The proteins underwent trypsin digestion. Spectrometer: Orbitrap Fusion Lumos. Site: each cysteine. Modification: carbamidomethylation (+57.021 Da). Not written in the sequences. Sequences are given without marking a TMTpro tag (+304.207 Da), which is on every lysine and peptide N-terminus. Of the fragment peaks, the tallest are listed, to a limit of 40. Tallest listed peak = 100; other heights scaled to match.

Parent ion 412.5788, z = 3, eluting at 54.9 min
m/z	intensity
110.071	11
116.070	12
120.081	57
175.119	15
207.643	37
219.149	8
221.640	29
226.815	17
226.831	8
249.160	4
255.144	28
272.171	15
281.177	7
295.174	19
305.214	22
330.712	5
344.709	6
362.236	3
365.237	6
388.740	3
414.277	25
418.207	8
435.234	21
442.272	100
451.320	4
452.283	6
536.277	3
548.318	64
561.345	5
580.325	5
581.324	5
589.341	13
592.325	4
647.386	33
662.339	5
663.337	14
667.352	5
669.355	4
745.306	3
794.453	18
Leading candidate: HFVIYPR (0.99)
Modified residues: only the fixed ones
Monoisotopic mass: 1234.7147 Da
Error: -0.1 ppm
Bonds covered: 6 of 6
Order not fixed by the main ion series: none
Annotated peaks: 442.272 b(1)+, 548.318 y(4)+, 120.081 F immonium, 647.386 y(5)+, 221.640 b(1)++, 255.144 y(2)-NH3+, 414.277 a(1)+, 305.214 cleaved tag, 435.234 y(3)+, 295.174 b(2)++, 794.453 y(6)+, 175.119 y(1)+, 272.171 y(2)+, 589.341 b(2)+, 110.071 H immonium, 418.207 y(3)-NH3+, 344.709 b(3)++, 561.345 a(2)+